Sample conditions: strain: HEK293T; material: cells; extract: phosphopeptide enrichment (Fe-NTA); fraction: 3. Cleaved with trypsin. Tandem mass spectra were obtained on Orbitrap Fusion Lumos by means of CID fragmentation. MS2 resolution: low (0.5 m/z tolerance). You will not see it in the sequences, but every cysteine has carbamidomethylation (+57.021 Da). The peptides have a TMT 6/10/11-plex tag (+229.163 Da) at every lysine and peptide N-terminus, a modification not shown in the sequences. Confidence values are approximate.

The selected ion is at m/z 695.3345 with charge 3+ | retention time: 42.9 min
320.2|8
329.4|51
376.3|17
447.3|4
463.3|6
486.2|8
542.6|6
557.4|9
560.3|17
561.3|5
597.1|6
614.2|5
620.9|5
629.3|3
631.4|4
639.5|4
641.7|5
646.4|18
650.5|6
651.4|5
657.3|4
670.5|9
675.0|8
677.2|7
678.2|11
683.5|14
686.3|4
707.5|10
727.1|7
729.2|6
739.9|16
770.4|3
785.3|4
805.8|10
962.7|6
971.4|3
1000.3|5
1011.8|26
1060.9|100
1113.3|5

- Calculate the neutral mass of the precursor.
  2082.982 Da, from (m/z − 1.00728) × 3.

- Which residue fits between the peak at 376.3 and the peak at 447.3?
  The difference is 71.0, which corresponds to alanine (A), residue mass 71.0.

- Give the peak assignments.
  y1 +K = 376.3; y2 +A = 447.3; y6 = 971.4; y6^2+ = 486.2; y9^2+ +TNL = 650.5; b1 +V = 329.4; b4 +DPE = 670.5; b5 +D = 785.3; b8^2+ +TNL = 557.4; b10^2+ +NQ = 678.2; y4-98 = 631.4; b11-18^2+ = 727.1; b12-98^2+ = 770.4; b13-98^2+ = 805.8

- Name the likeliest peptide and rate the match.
  VDPEDTNLNQDS(ph)AK
Chance of being right: 99%
Runners-up: none

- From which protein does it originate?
  DnaJ homolog subfamily C member 21 (DNAJC21, Q5F1R6), residues 412 to 425.